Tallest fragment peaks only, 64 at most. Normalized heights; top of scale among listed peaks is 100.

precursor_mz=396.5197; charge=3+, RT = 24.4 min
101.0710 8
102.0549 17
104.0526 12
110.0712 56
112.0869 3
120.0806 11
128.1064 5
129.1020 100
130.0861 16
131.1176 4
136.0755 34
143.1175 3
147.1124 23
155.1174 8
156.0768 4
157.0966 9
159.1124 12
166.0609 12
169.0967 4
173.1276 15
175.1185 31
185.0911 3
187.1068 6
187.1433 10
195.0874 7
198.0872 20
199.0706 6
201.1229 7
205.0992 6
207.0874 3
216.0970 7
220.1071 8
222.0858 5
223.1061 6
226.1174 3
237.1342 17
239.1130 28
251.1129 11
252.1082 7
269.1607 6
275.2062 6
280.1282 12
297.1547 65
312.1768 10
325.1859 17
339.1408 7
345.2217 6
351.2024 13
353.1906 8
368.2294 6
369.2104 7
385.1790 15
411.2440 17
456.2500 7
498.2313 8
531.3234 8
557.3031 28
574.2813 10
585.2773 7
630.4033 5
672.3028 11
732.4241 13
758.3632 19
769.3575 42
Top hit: VSTMPSSHGER
Chance of being right: 99%
Mods: none
Explained intensity: 25%
Bond coverage: 5 of 10
Source protein: Type II secretion system ATPase E (epsE, P37093)
Taxon: Vibrio cholerae
Stretches of unproven order: V1-S2, T3-M4, S7-E10
Peak identities: 175.1185 y1, 585.2773 y5, 672.3028 y6, 769.3575 y7, 385.1790 y7 2+, 187.1068 b2, 169.0967 b2-H2O, 498.2313 b5-H2O, 159.1124 a2, 102.0549 immonium E, 104.0526 immonium M, 110.0712 immonium H, 112.0869 immonium R-NH3

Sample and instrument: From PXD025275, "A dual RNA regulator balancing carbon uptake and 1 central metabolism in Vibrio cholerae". In terms of species, the sample is from Vibrio cholerae O1 biovar El Tor str. N16961. Conditions of this sample: material: cell lysate immunoprecipitate; genotype: wild type with SPA-tagged vcdP over-expression plasmid; treatment: anti-FLAG pull-down; medium: LB; time: mid-log phase. Proteins were digested with trypsin. Instrument: Q Exactive Plus (fragmentation by HCD).